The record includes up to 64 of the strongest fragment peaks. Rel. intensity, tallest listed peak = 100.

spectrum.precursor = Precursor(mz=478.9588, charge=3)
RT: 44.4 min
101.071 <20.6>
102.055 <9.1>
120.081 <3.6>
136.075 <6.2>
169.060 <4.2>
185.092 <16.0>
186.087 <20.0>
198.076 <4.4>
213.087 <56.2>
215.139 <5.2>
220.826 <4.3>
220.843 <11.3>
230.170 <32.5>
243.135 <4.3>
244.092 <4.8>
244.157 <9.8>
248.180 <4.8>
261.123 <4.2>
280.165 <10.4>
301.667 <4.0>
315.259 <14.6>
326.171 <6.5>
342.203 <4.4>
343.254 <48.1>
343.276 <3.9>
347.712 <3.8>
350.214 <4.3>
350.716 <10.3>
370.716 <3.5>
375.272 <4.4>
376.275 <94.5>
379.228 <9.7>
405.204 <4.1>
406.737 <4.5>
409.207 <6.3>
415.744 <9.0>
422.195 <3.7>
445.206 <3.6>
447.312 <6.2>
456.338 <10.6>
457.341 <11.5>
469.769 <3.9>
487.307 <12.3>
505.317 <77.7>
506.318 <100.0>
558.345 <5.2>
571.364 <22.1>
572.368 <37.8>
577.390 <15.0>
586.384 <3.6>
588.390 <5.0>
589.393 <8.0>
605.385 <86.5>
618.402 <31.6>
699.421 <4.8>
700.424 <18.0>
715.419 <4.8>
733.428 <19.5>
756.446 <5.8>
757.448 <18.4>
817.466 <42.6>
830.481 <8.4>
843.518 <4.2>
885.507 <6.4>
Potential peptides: {"(+229.16)-IYVPDLEK(+229.16)": 0.99}
Mods: a TMT 6/10/11-plex tag on the N-terminus and a TMT 6/10/11-plex tag on K8; Elemental formula: C62[13C]8H113N11[15N]2O18; Error: +0.7 ppm; Cleavages seen: 7 of 7; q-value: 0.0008
Fragment matches:
506.32	b2
376.28	y1
605.39	b3
505.32	y2
213.09	internal PD
343.25	b1
817.47	b5
230.17	tag ion
618.40	y3
733.43	y4
185.09	internal PD-CO
577.39	a3
315.26	a1
487.31	y2-H2O
244.16	y2-H2O++
102.06	E immonium
415.74	y5++
830.48	y5
326.17	internal PDL
136.08	Y immonium
215.14	internal LE-CO
715.42	y4-H2O
406.74	y5-H2O++
243.14	internal LE

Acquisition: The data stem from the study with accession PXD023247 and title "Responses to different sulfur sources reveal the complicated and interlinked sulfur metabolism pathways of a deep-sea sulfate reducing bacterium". organism=Oceanidesulfovibrio marinus. Proteins were subjected to digestion with trypsin. The fragmentation method was HCD, and the measurements were made on Q Exactive Plus.